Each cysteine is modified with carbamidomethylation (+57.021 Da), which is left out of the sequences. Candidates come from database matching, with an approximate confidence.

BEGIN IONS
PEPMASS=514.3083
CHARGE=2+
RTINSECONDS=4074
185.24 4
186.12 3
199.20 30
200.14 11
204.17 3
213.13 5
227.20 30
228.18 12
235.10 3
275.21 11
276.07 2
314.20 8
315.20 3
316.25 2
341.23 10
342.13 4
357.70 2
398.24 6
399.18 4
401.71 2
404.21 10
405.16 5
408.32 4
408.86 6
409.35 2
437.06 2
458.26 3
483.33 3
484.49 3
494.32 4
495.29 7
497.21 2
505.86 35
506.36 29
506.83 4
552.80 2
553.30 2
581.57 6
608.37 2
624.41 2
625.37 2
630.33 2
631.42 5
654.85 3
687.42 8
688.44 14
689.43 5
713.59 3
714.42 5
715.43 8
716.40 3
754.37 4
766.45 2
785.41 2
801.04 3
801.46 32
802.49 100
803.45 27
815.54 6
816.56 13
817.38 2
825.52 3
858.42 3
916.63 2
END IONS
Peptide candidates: {"LINGILEAGK": "near certain, 99%"}
PTMs: none
Monoisotopic mass: 1026.6073 Da
Error: -5.2 ppm
Intensity explained: 28%
Species: Prymnesium parvum
Neutral mass: 1026.602 Da
Order not fixed by the main ion series: G9-K10
Explained peaks: 801.46 [y8], 199.20 [a2], 227.20 [b2], 275.21 [y3], 341.23 [b3], 404.21 [y4], 687.42 [y7], 398.24 [b4], 494.32 [b5-NH3], 483.33 [a5], 204.17 [y2], 630.33 [y6], 624.41 [b6]

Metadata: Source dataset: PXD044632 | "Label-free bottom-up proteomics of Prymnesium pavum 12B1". The sample originates from Prymnesium parvum. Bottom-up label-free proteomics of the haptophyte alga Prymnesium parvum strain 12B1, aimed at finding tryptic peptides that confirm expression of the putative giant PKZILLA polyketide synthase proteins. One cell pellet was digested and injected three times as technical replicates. Experimental condition: strain: 12B1; material: lyophilized cell pellet; extract: tryptic peptides (urea/SDS lysate). Cleaved with trypsin. Instrument used: Orbitrap Fusion. Fragmentation used: CID. MS2 resolution: low (0.5 m/z tolerance).